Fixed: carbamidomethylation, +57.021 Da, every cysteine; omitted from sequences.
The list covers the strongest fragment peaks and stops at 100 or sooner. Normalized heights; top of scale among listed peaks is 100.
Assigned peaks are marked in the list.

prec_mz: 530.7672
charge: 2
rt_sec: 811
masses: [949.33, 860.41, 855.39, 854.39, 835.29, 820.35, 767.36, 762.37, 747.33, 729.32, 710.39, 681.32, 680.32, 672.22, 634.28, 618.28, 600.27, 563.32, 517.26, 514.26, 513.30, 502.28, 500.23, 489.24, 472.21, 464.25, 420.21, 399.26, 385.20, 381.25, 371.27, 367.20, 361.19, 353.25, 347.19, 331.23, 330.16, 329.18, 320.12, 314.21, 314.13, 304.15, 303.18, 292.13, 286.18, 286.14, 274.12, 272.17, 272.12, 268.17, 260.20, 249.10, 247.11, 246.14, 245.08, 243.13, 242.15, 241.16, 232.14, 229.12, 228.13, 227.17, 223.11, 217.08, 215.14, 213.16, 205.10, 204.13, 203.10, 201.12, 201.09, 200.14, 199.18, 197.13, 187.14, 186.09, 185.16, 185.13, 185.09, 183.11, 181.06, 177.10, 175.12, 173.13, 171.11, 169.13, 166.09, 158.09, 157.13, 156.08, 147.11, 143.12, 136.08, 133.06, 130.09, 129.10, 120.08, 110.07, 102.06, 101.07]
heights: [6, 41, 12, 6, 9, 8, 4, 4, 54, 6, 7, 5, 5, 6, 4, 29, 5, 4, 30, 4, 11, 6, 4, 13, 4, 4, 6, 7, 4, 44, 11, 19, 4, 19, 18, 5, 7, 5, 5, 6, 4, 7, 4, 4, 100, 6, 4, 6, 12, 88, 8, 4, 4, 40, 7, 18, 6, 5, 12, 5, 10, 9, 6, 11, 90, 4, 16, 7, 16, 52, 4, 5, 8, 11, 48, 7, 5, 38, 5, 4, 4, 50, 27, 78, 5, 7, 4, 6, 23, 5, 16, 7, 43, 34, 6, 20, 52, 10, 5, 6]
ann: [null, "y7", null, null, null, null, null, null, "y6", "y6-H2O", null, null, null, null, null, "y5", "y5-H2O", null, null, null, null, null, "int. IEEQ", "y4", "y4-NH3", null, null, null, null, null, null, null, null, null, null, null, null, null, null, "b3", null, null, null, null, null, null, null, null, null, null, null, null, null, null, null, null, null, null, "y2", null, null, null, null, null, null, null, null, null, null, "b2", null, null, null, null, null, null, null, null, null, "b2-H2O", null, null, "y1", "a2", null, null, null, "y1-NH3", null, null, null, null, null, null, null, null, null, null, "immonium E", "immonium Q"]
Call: SLIEEQEGR
Match confidence: 0.99
Chemical formula: C43H73N13O18 | Theoretical neutral mass: 1059.5197 Da | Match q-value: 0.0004

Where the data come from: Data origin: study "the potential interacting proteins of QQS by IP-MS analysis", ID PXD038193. This sample is of Arabidopsis thaliana origin. The sample: material: anthers; time: flower stage 12-15; genotype: QQS overexpression (35S:QQS-GFP); extract: anti-GFP immunoprecipitation. Digest: trypsin. The instrument in this experiment was LTQ; ions were fragmented by HCD.